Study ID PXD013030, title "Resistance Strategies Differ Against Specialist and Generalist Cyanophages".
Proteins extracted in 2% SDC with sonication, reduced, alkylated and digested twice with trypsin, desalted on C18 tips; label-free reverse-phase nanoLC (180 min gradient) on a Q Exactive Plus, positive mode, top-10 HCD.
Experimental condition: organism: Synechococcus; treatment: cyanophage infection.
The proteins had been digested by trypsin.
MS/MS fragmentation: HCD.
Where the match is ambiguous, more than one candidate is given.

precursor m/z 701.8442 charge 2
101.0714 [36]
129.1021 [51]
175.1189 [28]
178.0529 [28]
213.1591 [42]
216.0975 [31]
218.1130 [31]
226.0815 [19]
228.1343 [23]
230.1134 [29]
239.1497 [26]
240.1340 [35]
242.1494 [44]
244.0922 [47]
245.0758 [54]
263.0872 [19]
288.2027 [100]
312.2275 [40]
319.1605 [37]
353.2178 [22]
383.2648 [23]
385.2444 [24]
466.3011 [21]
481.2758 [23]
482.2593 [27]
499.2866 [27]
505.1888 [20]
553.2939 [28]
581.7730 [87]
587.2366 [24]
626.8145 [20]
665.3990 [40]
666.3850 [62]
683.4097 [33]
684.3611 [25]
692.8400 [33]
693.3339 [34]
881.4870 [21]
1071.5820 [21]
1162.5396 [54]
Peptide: QKLEALSQQNED 0.90
Precursor error: +0.2 ppm; Neutral mass: 1401.674 Da; Residues the ladder does not order: Q1-E4, A5-L6, S7-Q8, Q9-N10, E11-D12
Annotated peaks: a1 = 101.0714; int(SQ) = 216.0975; int(NE-H2O) = 226.0815; b2-H2O = 239.1497; b2-NH3 = 240.1340; int(NE) = 244.0922; y2-H2O = 245.0758; y2 = 263.0872; b3-NH3 = 353.2178; b4-H2O = 481.2758; b4-NH3 = 482.2593; b4 = 499.2866; y4 = 505.1888; b5-NH3 = 553.2939; b11-NH3++ = 626.8145; b6-H2O = 665.3990; b6-NH3 = 666.3850; b6 = 683.4097; parent-H2O++ = 692.8400; parent-NH3++ = 693.3339; b8-NH3 = 881.4870